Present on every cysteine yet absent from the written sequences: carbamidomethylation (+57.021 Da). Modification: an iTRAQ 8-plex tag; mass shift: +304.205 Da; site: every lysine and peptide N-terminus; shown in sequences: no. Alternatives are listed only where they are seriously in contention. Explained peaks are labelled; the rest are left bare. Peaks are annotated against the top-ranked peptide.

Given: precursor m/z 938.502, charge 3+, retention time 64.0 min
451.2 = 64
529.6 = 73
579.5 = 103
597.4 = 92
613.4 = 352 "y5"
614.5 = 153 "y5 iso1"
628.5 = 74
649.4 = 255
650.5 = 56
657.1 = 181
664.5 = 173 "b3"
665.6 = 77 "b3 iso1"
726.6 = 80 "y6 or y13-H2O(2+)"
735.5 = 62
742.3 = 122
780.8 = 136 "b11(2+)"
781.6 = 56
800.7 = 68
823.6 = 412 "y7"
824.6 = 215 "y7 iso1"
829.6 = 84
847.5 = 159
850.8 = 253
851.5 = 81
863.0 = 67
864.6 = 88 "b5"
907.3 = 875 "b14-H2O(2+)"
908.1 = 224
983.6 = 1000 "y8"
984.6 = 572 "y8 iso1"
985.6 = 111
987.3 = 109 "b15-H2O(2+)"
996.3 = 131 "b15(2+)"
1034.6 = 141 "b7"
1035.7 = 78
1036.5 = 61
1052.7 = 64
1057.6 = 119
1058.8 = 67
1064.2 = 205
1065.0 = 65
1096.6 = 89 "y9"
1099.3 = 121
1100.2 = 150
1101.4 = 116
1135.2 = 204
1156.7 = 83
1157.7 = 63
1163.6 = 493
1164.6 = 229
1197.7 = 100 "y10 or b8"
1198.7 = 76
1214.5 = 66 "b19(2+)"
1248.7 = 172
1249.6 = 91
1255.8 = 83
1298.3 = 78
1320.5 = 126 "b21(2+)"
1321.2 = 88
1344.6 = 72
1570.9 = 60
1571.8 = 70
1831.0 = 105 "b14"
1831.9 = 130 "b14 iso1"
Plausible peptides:
1. FIVAEGLYM(+15.99)NTGTICPLPELVR (high, 99%)
PTMs: oxidation on M9 | Chemical formula: C120[13C]7H205N30[15N]O36S2 | Explained intensity: 50% | Observed mass: 2812.484 Da

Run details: The sample was prepared from Rattus rattus. Sample conditions: material: INS-1E insulinoma cells; strain: INS-1E. Protease: trypsin. Instrument = LTQ Orbitrap Velos; fragmentation = CID. MS2 resolution: low (0.5 m/z tolerance).